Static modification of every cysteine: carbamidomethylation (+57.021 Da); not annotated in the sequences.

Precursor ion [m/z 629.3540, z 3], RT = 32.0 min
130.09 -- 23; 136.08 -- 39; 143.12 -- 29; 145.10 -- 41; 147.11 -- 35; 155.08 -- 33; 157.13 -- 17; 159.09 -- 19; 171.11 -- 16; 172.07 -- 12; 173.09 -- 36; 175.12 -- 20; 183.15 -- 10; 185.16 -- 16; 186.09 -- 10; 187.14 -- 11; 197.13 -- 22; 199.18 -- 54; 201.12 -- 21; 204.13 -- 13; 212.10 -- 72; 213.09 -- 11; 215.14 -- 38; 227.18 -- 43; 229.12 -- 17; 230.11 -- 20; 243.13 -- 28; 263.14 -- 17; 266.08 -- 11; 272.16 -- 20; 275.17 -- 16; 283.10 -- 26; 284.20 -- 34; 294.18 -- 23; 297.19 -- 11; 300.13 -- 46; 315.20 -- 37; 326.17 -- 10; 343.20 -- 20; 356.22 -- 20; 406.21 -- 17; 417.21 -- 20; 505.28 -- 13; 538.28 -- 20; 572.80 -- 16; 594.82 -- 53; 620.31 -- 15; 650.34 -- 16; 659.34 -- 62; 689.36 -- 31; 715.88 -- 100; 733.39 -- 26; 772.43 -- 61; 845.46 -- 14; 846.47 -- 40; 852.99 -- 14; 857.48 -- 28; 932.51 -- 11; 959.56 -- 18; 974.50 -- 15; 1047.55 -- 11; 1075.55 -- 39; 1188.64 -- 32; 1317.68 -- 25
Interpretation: ATGLLLELTERPGGPSFK (confidence 99%)
Elemental formula: C85H140N22O26; Calculated monoisotopic mass: 1885.0309 Da; Explained intensity: 68%; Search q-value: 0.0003; Observed mass: 1885.040 Da; Residues the ladder does not order: A1-T2, P12-S16
Labelled peaks: 715.88 y(13)^2; 212.10 b(3)-18; 659.34 y(12)^2; 772.43 y(14)^2; 199.18 int LL-28; 594.82 y(11)^2; 227.18 int LL; 145.10 a(2); 1075.55 y(10); 215.14 int LT; 315.20 a(4); 173.09 b(2); 147.11 y(1); 284.20 int GLL; 155.08 b(2)-18; 1188.64 y(11); 689.36 y(7); 143.12 int GL-28; 857.48 y(16)^2; 243.13 int LE; 1317.68 y(12); 130.09 y(1)-17; 294.18 y(2); 197.13 int LT-18; 230.11 b(3); 356.22 int LLE; 272.16 int TGL; 343.20 b(4); 538.28 y(10)^2; 650.34 y(12)-18^2; 171.11 int GL; 974.50 y(9); 845.46 y(8); 187.14 int LT-28
Likely co-fragmented peptide: NGQILLDVMAGK (2+), giving 172.07 b(2); 204.13 y(2); 275.17 y(3); 300.13 b(3); 406.21 y(4); 505.28 y(5); 620.31 y(6); 733.39 y(7); 846.47 y(8); 959.56 y(9)

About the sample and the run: Proteins were digested with trypsin. The mass spectrometer used was Q Exactive, with HCD as the fragmentation method.